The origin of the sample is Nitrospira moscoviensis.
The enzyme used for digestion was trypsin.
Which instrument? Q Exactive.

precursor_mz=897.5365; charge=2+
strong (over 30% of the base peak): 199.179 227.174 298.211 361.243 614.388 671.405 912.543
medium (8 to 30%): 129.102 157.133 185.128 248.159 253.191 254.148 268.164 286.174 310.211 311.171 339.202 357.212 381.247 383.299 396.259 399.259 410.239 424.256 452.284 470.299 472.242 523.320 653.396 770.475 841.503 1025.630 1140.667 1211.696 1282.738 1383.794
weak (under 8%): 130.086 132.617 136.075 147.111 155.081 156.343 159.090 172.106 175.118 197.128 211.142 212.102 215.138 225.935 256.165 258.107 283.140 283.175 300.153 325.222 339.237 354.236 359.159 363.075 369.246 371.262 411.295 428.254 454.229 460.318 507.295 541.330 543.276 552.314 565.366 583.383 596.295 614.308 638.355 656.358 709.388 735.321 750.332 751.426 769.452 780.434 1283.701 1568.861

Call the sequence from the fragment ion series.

The precursor ion (m/z 897.5365, charge 2+) has a neutral mass of 1793.058 Da.

y series, reading in from the C-terminus, initial value water plus a proton (19.018):
y1 147.111: +128.093 = K
y2 248.159: +101.048 = T
y3 361.243: +113.084 = L/I
y4 460.318: +99.075 = V
y6 614.388: +154.070 = a gap (could be G + P, in either order)
y7 671.405: +57.017 = G
y8 770.475: +99.070 = V
y9 841.503: +71.028 = A
y10 912.543: +71.040 = A
y11 1025.630: +113.087 = L/I
y12 1140.667: +115.037 = D
y13 1211.696: +71.029 = A
y14 1282.738: +71.042 = A
y15 1383.794: +101.056 = T
Subtract the last y ion from the whole peptide (MH+): 410.27 = a stretch of undetermined residues

The b ladder begins at 1.007 (a proton) and is read from the N-terminus:
b2 227.174: +226.167 = a gap consistent with L/I + L/I
b3 298.211: +71.037 = A
b4 411.295: +113.084 = L/I
b6 583.383: +172.088 = a gap (could be A + T, in either order)
b ion 769.452: +186.069 = a gap (could be W, or A + D, or E + G, in either order)

What the steps support is <226.167>ALTAADLAAVG<154.070>VLTK; they leave the rest open. L is written for L/I.

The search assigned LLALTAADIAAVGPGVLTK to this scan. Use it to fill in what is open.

226.167 Da is LL, whose residues add up to 226.168.
154.070 Da is PG, whose residues add up to 154.074.
Whole peptide: calculated 1793.066 Da, measured 1793.058.

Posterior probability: 99%
Fragment annotation:
mz,ion
147.111,y1
248.159,y2
361.243,y3
460.318,y4
614.388,y6
671.405,y7
770.475,y8
841.503,y9
912.543,y10
1025.630,y11
1140.667,y12
1211.696,y13
1282.738,y14
1383.794,y15
227.174,b2
298.211,b3
411.295,b4
583.383,b6
769.452,b8
129.102,y1-H2O
130.086,y1-NH3
653.396,y7-H2O
565.366,b6-H2O
751.426,b8-H2O
199.179,a2
383.299,a4
155.081,internal-GP
157.133,internal-LA-CO
185.128,internal-LA
197.128,internal-LT-H2O
212.102,internal-GPG
215.138,internal-LT
254.148,internal-VGP
256.165,internal-IAA
258.107,internal-AAD
268.164,internal-ALT-H2O
286.174,internal-ALT
300.153,internal-ADI
311.171,internal-VGPG
357.212,internal-ALTA
399.259,internal-LALT